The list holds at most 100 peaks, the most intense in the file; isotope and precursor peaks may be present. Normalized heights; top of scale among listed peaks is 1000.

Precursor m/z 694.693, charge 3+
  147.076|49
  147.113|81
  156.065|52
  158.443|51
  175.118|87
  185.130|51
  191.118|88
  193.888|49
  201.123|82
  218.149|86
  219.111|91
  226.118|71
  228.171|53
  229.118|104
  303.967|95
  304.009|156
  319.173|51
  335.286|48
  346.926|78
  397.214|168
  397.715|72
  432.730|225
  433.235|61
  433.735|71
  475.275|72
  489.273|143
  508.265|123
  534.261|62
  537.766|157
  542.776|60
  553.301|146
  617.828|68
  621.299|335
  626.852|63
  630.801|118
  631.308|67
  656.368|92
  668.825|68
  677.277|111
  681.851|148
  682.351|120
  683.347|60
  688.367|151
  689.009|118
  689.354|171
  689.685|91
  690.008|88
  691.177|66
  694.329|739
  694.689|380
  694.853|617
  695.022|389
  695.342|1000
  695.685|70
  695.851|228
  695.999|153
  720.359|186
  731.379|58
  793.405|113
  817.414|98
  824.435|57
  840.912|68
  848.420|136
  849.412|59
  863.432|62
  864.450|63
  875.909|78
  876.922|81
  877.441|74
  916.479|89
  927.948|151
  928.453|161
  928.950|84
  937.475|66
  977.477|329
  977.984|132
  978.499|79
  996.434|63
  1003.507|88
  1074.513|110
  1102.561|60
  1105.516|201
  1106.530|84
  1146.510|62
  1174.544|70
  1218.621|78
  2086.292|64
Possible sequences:
- KVEAEVHAIQEQVSSQGSR 98%
Monoisotopic mass: 2081.0501 Da | Share of listed intensity explained: 40% | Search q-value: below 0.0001 | Protein match: Elastin microfibril interfacer 3 (EMILIN3, F1N2E4) | Location: 749-767 | Species: Bos taurus
Identified fragments: prec+++ iso1 = 695.022 | prec+++ = 694.689 | y(6) = 621.299 | y(9) = 977.477 | b(8)++ = 432.730 | y(10) = 1105.516 | y(7) = 720.359 | b(7)++ = 397.214 | y(17)++ iso1 = 928.453 | y(17)++ = 927.948 | b(12)++ = 681.851 | b(10)++ = 553.301 | b(9)++ = 489.273 | y(8) = 848.420 | b(12)++ iso1 = 682.351 | prec-NH3+++ = 689.009 | b(7) = 793.405 | int VE = 229.118 | b(6) = 656.368 | y(1) = 175.118 | y(17)++ iso2 = 928.950 | int VE-CO = 201.123 | y(11) = 1218.621 | b(7)++ iso1 = 397.715 | b(11)++ = 617.828 | b(8) = 864.450 | y(16)++ = 863.432 | y(5) = 534.261 | b(8)++ iso1 = 433.235 | b(13)++ = 731.379 | b(2) = 228.171 | y(3) = 319.173

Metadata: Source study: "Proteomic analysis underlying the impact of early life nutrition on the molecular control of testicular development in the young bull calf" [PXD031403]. This one is from Bos taurus. Sample conditions: material: testes parenchyma. Enzyme used for proteolysis: trypsin. The instrument was Q Exactive, and the fragmentation method was HCD.